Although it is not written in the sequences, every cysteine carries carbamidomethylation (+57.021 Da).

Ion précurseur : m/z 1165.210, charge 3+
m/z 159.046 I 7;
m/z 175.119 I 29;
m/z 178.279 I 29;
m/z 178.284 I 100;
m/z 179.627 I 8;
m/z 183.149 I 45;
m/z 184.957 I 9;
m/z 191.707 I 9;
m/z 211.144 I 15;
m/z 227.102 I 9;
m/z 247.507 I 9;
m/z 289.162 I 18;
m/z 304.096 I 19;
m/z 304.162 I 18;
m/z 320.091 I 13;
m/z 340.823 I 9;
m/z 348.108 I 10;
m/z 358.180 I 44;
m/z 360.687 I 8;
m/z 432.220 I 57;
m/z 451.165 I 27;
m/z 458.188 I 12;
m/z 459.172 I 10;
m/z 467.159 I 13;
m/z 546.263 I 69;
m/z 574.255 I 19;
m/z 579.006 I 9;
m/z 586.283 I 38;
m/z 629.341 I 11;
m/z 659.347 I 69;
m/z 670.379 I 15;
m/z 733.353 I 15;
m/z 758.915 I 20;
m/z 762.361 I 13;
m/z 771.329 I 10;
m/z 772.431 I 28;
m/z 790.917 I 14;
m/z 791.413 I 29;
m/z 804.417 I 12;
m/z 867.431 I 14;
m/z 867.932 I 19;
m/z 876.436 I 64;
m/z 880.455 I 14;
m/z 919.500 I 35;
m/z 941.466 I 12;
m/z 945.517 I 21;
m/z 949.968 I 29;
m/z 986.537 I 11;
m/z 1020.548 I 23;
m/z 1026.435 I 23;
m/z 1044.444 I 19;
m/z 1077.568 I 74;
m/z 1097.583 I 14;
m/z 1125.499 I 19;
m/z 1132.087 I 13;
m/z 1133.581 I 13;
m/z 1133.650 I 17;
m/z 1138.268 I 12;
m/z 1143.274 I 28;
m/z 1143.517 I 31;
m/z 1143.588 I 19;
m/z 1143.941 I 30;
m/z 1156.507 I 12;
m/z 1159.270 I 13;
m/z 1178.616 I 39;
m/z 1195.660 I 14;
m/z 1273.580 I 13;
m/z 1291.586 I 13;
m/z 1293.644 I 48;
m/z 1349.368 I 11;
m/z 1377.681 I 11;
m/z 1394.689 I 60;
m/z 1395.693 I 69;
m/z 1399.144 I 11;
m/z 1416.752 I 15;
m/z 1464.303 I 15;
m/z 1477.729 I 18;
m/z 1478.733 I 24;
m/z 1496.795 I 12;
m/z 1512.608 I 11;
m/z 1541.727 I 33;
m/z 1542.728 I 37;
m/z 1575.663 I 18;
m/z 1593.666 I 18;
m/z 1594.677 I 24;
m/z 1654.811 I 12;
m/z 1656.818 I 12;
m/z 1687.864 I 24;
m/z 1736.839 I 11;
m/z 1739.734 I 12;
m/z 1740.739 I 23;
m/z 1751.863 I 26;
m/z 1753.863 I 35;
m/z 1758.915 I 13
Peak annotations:
y1 175.119
y2 304.162
y4 432.220
y5 546.263
y6 659.347
y7 772.431
y8 919.500
y9 1020.548
y10 1077.568
y11 1178.616
y12 1293.644
y13 1394.689
y14 1541.727
y15 1654.811
y16 1751.863
y16(2+) 876.436
y17(2+) 949.968
y14-CH4SO 1477.729
y14-H2O(2+) 762.361
y16-CH4SO 1687.864
y16-H2O(2+) 867.431
M(+15.99)GD internal 320.091
PLM(+15.99) internal 358.180
FM(+15.99)GD internal 467.159
PLM(+15.99)TD internal 574.255
y16-H2O(2+) iso1 867.932
y13 iso1 1395.693
y14-CH4SO iso1 1478.733
y14 iso1 1542.728
Potential peptides:
- ETGEVKEQEVFM(+15.99)GDFPLM(+15.99)TDTGTFIINGAER - 0.99
Elemental formula: C151H233N37O54S2
Theoretical neutral mass: 3492.6065 Da
Explained intensity: 47%
Bond coverage: 16 of 30
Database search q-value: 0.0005
Observed mass: 3492.608 Da

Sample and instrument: Sulfo-SDA photo-crosslinking, SDS-PAGE band excision, in-gel digestion, StageTip desalting; 10% injected directly, 90% SEC-fractionated (Superdex Peptide); C18 nanoLC, Orbitrap Fusion Lumos DDA, HCD, charge 3-7+. The sample: organism: Bacillus subtilis; material: purified RNA polymerase complex; genotype: RNAP from helD and rpoE (delta) deletion strain; treatment: none (RNAP alone); extract: SEC-enriched crosslinked peptides; fraction: SEC fraction 5. The proteins underwent trypsin digestion. Measurements were performed with Orbitrap Fusion Lumos as the instrument.